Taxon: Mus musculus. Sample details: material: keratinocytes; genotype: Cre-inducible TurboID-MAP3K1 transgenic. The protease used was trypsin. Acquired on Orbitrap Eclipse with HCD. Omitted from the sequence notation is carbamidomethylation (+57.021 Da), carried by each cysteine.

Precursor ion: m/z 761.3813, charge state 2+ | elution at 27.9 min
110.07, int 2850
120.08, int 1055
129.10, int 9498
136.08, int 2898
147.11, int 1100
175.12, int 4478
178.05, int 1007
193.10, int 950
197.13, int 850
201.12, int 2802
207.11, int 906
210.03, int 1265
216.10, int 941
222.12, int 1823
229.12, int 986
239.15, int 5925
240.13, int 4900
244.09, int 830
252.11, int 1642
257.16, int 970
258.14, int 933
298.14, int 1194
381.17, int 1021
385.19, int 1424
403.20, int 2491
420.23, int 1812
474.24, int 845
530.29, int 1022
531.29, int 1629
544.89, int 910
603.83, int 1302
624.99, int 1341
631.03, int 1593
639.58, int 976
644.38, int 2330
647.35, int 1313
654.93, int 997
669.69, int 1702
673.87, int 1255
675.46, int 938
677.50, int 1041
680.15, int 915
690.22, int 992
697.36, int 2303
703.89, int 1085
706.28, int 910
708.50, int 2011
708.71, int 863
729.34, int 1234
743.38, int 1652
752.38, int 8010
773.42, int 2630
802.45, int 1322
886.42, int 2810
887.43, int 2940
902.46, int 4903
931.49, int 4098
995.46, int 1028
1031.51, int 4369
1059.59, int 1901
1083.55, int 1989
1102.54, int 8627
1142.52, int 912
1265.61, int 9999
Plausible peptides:
1. QKYAEEELEQVR [high]
Calculated monoisotopic mass: 1520.7471 Da | Matched intensity: 48% | Bonds covered: 9 of 11 | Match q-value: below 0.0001 | Protein match: Stromal interaction molecule 1 (Stim1, P70302) | Location: 314-325 | Taxon: Mus musculus | Neutral mass: 1520.748 Da | Stretches of unproven order: E9-V11
Fragment annotation:
136.08  Imm-Y
175.12  y_1
239.15  b_2-H2O
240.13  b_2-NH3
257.16  b_2
403.20  b_3-NH3
420.23  b_3
474.24  b_4-NH3
531.29  y_4
644.38  y_5
697.36  y_11++
752.38  precursor-H2O++
773.42  y_6
902.46  y_7
1031.51  y_8
1102.54  y_9
1265.61  y_10